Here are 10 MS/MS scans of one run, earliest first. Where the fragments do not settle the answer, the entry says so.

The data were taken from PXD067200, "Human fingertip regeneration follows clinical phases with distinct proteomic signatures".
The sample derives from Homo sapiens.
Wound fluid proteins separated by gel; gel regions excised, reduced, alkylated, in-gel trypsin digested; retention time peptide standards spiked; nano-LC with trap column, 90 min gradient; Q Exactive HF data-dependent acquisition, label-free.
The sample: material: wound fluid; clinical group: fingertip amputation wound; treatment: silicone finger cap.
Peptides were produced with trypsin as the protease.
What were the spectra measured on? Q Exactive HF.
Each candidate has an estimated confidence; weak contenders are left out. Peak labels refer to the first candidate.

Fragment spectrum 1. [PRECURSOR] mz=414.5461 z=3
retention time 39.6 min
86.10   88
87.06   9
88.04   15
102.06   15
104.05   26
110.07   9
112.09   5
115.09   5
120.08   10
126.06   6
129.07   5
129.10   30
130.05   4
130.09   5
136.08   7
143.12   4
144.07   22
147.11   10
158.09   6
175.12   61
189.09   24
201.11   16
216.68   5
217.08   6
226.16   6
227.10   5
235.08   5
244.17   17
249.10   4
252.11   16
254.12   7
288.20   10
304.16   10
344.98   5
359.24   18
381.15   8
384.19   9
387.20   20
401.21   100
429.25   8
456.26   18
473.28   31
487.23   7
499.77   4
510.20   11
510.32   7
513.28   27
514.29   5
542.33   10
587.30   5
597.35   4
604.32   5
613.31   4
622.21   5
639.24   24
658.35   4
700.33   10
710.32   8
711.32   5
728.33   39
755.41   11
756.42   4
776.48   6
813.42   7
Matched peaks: no ion series assigned
Proposed sequence: no confident match
Measured neutral mass: 1240.616 Da

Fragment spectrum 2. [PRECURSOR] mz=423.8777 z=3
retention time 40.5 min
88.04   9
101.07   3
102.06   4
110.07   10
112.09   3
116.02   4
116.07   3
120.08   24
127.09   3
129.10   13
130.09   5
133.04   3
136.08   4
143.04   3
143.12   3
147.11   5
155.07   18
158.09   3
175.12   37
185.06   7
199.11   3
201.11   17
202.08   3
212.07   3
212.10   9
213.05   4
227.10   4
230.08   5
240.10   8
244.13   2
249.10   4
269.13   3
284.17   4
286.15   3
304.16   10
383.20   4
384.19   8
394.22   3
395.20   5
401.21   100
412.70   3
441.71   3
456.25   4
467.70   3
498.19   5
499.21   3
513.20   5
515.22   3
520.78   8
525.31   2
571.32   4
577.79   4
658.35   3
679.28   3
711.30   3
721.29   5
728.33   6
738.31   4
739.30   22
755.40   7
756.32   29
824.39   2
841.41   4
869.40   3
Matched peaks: 401.21 y3+ | 175.12 y1+ | 756.32 b7+ | 739.30 b7-NH3+ | 201.11 y3++ | 304.16 y2+ | 88.04 immonium D | 384.19 y3-NH3+ | 755.40 y7+ | 728.33 a7+ | 498.19 b4-NH3+ | 841.41 a8+ | 738.31 b7-H2O+ | 227.10 internal PE | 571.32 y5+ | 102.06 immonium E | 456.25 y8++ | 383.20 y3-H2O+ | 869.40 b8+ | 515.22 b4+ | 199.11 internal PE-CO | 286.15 y2-H2O+ | 158.09 y1-NH3+ | 112.09 immonium R-NH3 | 202.08 internal SN | 658.35 y6+
Proposed sequence: [+42.0106]-DSNRPSGIPER, probability 75%; or another sequence or form, probability 25%
Measured neutral mass: 1268.611 Da

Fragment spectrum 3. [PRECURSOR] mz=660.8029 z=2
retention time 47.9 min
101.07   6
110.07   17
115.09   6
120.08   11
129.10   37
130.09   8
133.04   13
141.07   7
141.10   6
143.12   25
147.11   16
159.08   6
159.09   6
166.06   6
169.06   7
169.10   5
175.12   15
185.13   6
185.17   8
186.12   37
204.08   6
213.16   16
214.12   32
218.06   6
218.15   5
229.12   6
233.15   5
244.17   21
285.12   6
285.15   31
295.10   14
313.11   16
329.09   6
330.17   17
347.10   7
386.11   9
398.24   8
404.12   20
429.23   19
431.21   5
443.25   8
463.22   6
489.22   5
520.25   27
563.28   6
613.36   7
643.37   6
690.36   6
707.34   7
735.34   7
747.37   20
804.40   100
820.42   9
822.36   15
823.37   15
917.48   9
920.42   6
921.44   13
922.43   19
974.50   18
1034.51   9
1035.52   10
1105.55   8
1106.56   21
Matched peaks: 804.40 y10+ | 285.15 internal GIGG | 520.25 y6+ | 404.12 b4+ | 747.37 y9+ | 974.50 y12+ | 175.12 y1+ | 133.04 immonium C(cam) | 917.48 y11+ | 386.11 b4-H2O+ | 169.06 b2-H2O+ | 347.10 b3+ | 690.36 y8+ | 463.22 y5+ | 159.08 a2+ | 329.09 b3-H2O+
Proposed sequence: [+42.0106]-GSC[+57.0215]GIGGGIGGGSSR, probability 85%; or another sequence or form, probability 15%
Modifications: acetylation on the N-terminus and carbamidomethylation on C3; Calculated monoisotopic mass: 1319.5888 Da; Share of listed intensity explained: 35%; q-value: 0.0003; Measured neutral mass: 1319.591 Da

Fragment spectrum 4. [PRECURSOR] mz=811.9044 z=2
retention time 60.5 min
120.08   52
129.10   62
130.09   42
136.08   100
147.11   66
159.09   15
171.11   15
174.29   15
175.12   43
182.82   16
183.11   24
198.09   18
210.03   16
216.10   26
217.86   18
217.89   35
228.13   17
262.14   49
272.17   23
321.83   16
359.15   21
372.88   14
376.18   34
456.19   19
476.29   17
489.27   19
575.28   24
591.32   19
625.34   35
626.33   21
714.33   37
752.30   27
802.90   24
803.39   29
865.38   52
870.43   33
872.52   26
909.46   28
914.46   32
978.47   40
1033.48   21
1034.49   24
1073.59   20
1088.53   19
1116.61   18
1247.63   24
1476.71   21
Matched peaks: 136.08 immonium Y | 147.11 y1+ | 129.10 y1-H2O+ | 262.14 y2+ | 130.09 y1-NH3+ | 714.33 b6+ | 376.18 y3+ | 870.43 b8+ | 803.39 prec-NH3++ | 909.46 y8+ | 1034.49 b9+ M+1 | 802.90 prec-H2O++ | 1247.63 b11+ | 1476.71 b13+ | 359.15 y3-NH3+ | 1033.48 b9+ | 489.27 y4+ | 228.13 internal LN
Proposed sequence: [+42.0106]-LRTEGDGVYTLNDK, probability 55%; or another sequence or form, probability 45%
Measured neutral mass: 1621.794 Da

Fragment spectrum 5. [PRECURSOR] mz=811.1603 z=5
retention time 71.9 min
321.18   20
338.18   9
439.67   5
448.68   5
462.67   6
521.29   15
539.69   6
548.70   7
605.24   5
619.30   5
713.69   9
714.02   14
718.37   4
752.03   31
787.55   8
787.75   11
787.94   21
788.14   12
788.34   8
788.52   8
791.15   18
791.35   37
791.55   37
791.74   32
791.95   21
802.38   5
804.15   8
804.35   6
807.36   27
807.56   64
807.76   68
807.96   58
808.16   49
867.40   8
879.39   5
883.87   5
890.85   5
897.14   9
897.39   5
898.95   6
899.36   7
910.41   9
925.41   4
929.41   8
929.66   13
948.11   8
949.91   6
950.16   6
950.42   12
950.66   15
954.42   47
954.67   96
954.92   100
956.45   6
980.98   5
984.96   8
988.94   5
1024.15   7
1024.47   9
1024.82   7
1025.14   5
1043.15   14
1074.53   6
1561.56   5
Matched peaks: no ion series assigned
Proposed sequence: no peptide assigned
Measured neutral mass: 4050.765 Da

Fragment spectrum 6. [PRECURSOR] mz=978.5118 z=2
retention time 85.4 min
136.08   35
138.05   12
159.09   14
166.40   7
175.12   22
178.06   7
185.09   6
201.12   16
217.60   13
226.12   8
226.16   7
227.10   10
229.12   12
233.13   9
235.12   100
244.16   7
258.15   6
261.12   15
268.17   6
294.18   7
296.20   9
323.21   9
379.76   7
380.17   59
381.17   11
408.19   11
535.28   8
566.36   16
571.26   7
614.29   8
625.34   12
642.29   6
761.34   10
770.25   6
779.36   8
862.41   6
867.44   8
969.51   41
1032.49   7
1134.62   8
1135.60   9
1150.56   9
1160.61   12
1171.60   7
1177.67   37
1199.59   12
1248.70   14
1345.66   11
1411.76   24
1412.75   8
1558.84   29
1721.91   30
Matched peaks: 235.12 b2+ | 380.17 b3-H2O+ | 969.51 prec-H2O++ | 1177.67 y9+ | 136.08 immonium Y | 1721.91 y13+ | 1558.84 y12+ | 1411.76 y11+ | 175.12 y1+ | 261.12 internal PY | 1248.70 y10+ | 408.19 internal PYF | 227.10 internal PE | 761.34 b6-H2O+ | 233.13 internal PY-CO | 779.36 b6+ | 571.26 internal PYFY
Proposed sequence: HPYFYAPELLFFAK[+57.0215]R, probability 35%; or another sequence or form, probability 65%
Measured neutral mass: 1955.009 Da

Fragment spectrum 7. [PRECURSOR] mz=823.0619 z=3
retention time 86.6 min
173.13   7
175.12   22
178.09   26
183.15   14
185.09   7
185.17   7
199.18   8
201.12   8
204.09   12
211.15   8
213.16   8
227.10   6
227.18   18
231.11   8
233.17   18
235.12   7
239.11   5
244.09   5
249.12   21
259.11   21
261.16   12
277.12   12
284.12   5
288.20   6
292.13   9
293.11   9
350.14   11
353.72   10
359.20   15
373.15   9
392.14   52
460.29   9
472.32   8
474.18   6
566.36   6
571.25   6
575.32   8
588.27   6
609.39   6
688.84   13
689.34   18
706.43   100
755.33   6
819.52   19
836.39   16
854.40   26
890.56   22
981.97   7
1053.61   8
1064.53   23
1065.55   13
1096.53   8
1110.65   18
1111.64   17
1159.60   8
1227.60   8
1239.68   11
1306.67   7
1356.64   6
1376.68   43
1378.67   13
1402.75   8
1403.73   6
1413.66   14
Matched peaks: 392.14 b3+ | 1376.68 y12+ | 178.09 a1+ | 175.12 y1+ | 249.12 a2+ | 259.11 b2-H2O+ | 689.34 y12++ M+1 | 688.84 y12++ | 277.12 b2+ | 460.29 y4+ | 575.32 y5+ | 981.97 y17++ | 474.18 internal TEDQ | 588.27 b5-H2O+
Proposed sequence: [+42.0106]-YADLTEDQLPSC[+57.0215]ESLKDTIAR, probability 40%; or another sequence or form, probability 60%
Measured neutral mass: 2466.164 Da

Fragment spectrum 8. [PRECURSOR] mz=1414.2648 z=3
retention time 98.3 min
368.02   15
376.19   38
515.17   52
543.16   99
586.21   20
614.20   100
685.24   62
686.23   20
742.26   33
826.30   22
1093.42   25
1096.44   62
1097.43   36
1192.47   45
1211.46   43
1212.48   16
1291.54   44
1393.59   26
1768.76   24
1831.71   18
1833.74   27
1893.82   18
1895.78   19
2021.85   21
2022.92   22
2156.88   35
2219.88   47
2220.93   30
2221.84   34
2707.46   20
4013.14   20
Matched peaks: 614.20 b5+ | 543.16 b4+ | 685.24 b6+ | 1096.44 y10+ | 515.17 a4+ | 2219.88 y19+ | 1192.47 b11+ | 1291.54 b12+ | 1211.46 y11+ | 376.19 y4+ | 742.26 b7+ | 1093.42 b10+ | 2021.85 b18+ | 586.21 a5+ | 1895.78 y17-CH4SO+ | 1831.71 y16+
Proposed sequence: C[+39.9949]FDHAAGTSYVVGETWEKPYQGWM[+15.9949]MVDC[+57.0215]TC[+57.0215]LGEGSGR, probability 20%; or C[+39.9949]FDHAAGTSYVVGETWEKPYQGWMM[+15.9949]VDC[+57.0215]TC[+57.0215]LGEGSGR, probability 15%; or another sequence or form, probability 65%
These differ only in where the modification sits.
Measured neutral mass: 4239.773 Da

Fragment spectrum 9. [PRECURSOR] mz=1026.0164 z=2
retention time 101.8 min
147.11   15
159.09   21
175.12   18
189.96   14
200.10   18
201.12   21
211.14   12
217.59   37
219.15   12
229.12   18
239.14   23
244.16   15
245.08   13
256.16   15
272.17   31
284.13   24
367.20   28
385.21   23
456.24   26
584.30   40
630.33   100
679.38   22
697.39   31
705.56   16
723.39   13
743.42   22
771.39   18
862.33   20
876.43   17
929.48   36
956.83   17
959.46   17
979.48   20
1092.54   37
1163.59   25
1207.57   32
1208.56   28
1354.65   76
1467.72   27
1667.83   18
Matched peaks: 630.33 y5+ | 1354.65 y11+ | 584.30 b5+ | 1092.54 y9+ | 929.48 y8+ | 1207.57 y10+ | 272.17 y2+ | 697.39 b6+ | 367.20 b3-H2O+ | 1467.72 y12+ | 456.24 b4+ | 385.21 b3+ | 239.14 b2-H2O+ | 679.38 b6-H2O+ | 743.42 y6+ | 175.12 y1+ | 211.14 internal IP
Proposed sequence: [+42.0106]-LTQAQIFDYGEIPNFPR, probability 85%; or another sequence or form, probability 15%
Modifications: acetylation on the N-terminus; Calculated monoisotopic mass: 2050.0160 Da; Share of listed intensity explained: 58%; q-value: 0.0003; Protein's organism: Homo sapiens; Measured neutral mass: 2050.018 Da

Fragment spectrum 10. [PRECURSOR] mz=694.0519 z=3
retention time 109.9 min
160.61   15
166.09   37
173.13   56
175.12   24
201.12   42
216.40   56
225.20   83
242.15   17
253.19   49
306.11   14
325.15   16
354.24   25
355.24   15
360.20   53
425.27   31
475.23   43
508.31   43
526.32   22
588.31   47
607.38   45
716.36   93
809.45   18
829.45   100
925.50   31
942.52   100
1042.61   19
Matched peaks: 942.52 y8+ | 829.45 y7+ | 716.36 y6+ | 225.20 a2+ | 173.13 internal TV-CO | 360.20 y3+ | 253.19 b2+ | 588.31 y5+ | 607.38 b6-H2O+ | 475.23 y4+ | 508.31 b5-H2O+ | 201.12 internal TV | 925.50 b9+ | 425.27 b4+ | 354.24 b3+ | 175.12 y1+ | 526.32 b5+ | 242.15 internal LQ | 355.24 internal LLQ
Proposed sequence: [+26.0157]-ILTATVDNANVLLQIDNAR, probability 85%; or another sequence or form, probability 15%
Modifications: an acetaldehyde adduct on the N-terminus; Calculated monoisotopic mass: 2079.1324 Da; Share of listed intensity explained: 84%; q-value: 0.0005; Protein's organism: Homo sapiens; Measured neutral mass: 2079.134 Da